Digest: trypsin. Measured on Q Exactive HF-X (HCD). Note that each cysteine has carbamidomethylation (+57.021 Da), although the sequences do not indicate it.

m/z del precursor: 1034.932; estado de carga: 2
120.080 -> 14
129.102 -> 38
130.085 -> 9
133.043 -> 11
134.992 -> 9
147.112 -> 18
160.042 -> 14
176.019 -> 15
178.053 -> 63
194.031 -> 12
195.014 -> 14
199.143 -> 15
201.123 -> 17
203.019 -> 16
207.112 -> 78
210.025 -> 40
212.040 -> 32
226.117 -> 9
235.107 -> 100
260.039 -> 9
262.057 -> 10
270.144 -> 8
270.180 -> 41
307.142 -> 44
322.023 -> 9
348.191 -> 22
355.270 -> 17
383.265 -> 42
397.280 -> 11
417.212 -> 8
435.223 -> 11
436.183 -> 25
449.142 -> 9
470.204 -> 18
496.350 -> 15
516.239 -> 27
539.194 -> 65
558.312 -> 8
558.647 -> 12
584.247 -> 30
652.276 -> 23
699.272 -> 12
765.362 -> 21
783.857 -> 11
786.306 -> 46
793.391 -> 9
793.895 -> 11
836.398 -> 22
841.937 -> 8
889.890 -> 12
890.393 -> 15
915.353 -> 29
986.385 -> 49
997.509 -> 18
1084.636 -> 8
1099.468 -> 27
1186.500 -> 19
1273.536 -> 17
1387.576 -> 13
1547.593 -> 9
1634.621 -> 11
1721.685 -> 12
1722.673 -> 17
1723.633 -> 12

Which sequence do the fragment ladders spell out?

Given a precursor m/z of 1034.932 and a charge of 2+, the neutral mass equals 2067.849 Da.

y series | from C-terminus | start H2O + H+ (19.018):
y1 147.112: +128.094 = K
y2 307.142: +160.030 = C(+57.02)
y3 470.204: +163.062 = Y
y4 584.247: +114.043 = N
y5 699.272: +115.025 = D
y6 786.306: +87.034 = S
y7 915.353: +129.047 = E
y8 986.385: +71.032 = A
y9 1099.468: +113.083 = L/I
y10 1186.500: +87.032 = S
y11 1273.536: +87.036 = S
y12 1387.576: +114.040 = N
y13 1547.593: +160.017 = C(+57.02)
y14 1634.621: +87.028 = S
Beyond the last y ion, up to the whole peptide (MH+): 434.24 = residues left unassigned

The b ladder begins at 1.007 (a proton) and is read from the N-terminus:
b2 235.107: +234.100 = a gap, perhaps A + Y, or F + S, or H + P
b3 348.191: +113.084 = L/I
b4 435.223: +87.032 = S

From these steps alone: [gap 234.100]LSSCNSSLAESDNYCK. Any L could be I.

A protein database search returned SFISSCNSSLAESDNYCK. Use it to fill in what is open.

The gap of 234.100 is SF, calculated 234.100.
Calculated mass 2067.851 Da; observed 2067.849 Da.

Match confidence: 0.99
Identified fragments:
- 120.080: F immonium
- 129.102: y1-H2O
- 130.085: y1-NH3
- 133.043: C(cam) immonium
- 147.112: y1
- 201.123: int IS
- 207.112: a2
- 235.107: b2
- 307.142: y2
- 348.191: b3
- 417.212: b4-H2O
- 435.223: b4
- 449.142: int SSCN
- 470.204: y3
- 584.247: y4
- 699.272: y5
- 786.306: y6
- 915.353: y7
- 986.385: y8
- 1099.468: y9
- 1186.500: y10
- 1273.536: y11
- 1387.576: y12
- 1547.593: y13
- 1634.621: y14
- 1721.685: y15